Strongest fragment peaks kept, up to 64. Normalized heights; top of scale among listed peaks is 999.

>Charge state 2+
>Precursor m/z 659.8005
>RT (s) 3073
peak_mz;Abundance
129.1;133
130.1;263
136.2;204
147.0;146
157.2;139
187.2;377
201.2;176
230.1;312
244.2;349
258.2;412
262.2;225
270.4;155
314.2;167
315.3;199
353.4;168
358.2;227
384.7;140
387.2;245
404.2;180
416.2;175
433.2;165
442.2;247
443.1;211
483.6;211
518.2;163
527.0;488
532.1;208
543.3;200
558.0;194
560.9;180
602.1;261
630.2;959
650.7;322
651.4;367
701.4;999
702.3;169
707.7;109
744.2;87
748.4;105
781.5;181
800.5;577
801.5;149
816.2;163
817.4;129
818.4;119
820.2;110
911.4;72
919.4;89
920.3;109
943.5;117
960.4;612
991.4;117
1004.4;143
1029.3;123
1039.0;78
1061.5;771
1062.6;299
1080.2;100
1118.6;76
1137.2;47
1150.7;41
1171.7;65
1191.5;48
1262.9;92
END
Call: AWTC[Carbamidomethyl]VAPEC[Carbamidomethyl]PK
How sure: 0.99
Alternative assignments: nothing close
PTMs: carbamidomethylation on C4 and carbamidomethylation on C9
Mass error: +1.4 ppm
Intensity explained: 49%
Backbone bonds with an ion: 8 of 10
Fragment annotation:
y1-H2O	129.1
y1-NH3	130.1
y1	147.0
a2	230.1
y2	244.2
b2	258.2
y3-NH3	387.2
y3	404.2
y5	630.2
parent-H2O++	650.7
y6	701.4
y6 isotope	702.3
y7	800.5
y7 isotope	801.5
y8-NH3	943.5
y8	960.4
y9	1061.5
y9 isotope	1062.6

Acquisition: Sample source (organism): Danio rerio. Conditions of this sample: material: extracellular vesicles. The protease used was trypsin. Fragment spectra were generated by HCD and measured on LTQ Orbitrap. MS2 resolution: low (0.5 m/z tolerance).